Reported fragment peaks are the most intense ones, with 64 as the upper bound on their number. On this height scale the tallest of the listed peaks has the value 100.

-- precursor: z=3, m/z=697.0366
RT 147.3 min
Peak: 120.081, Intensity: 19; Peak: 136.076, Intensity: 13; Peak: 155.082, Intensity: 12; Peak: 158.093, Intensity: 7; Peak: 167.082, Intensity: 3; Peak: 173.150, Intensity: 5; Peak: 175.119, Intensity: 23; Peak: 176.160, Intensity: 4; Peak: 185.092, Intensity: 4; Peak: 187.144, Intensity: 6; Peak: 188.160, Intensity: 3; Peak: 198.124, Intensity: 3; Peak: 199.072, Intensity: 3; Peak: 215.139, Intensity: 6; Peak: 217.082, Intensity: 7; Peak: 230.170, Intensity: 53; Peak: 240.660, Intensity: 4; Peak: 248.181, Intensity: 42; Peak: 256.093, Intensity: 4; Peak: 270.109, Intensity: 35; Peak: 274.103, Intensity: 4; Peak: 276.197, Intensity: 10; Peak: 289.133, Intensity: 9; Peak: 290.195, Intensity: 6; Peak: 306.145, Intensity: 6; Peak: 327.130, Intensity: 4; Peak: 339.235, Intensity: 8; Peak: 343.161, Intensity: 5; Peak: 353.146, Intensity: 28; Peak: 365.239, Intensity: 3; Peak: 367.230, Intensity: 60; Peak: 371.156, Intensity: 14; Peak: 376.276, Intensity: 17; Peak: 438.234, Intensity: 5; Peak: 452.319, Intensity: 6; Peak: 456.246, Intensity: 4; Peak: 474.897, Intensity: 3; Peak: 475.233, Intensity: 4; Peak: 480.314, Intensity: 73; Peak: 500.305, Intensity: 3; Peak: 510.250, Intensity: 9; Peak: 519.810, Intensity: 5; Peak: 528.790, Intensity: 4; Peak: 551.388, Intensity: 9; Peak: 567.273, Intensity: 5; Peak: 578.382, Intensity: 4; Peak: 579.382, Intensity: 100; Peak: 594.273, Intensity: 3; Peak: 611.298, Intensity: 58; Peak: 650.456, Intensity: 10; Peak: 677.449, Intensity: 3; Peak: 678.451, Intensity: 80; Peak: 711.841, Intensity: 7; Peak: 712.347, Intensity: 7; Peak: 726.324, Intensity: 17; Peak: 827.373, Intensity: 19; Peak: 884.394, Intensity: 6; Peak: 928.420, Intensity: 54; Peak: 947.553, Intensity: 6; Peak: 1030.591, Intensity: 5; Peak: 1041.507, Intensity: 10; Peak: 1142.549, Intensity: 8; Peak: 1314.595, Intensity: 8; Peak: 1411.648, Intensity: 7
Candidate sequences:
- (tmt)-HLVVPGDTITTDTGFMR: 99%
Formula: C89[13C]4H150N23[15N]O28S | Share of listed intensity explained: 79% | Backbone bonds with an ion: 13 of 16 | Protein: Exosome complex component RRP4 (EXOSC2, Q13868) | Location: 25-41 | Protein's organism: Homo sapiens | Measured neutral mass: 2088.088 Da | Residues whose order the peaks leave open: G6-D7, G14-M16
Fragment annotation:
y1	175.119
y4	510.250
y5	611.298
y6	726.324
y7	827.373
y8	928.420
y9	1041.507
y10	1142.549
y12	1314.595
y13	1411.648
b1	367.230
b2	480.314
b2^2+	240.660
b3	579.382
b3^2+	290.195
b4	678.451
b7	947.553
y1-17	158.093
y2-17	289.133
y5-17	594.273
b8-18	1030.591
a1	339.235
a2	452.319
a3	551.388
a4	650.456
internal PG	155.082
internal TI-28	187.144
internal DT-18	199.072
internal TI	215.139
internal DT	217.082
internal GDT-18	256.093
internal PGD	270.109
internal GDT	274.103
internal TGF	306.145
internal PGDT	371.156
immonium F	120.081
cleaved tag	230.170

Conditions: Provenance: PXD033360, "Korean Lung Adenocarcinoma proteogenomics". Material from Homo sapiens was analysed. Sample details: material: lung tissue; clinical group: never-smoker lung adenocarcinoma without EGFR or ALK alteration; extract: tryptic peptides, high-pH reversed-phase fraction, global proteome; fraction: 21. The protein sample was treated with trypsin for digestion. The spectra come from Q Exactive, and fragmentation was by HCD.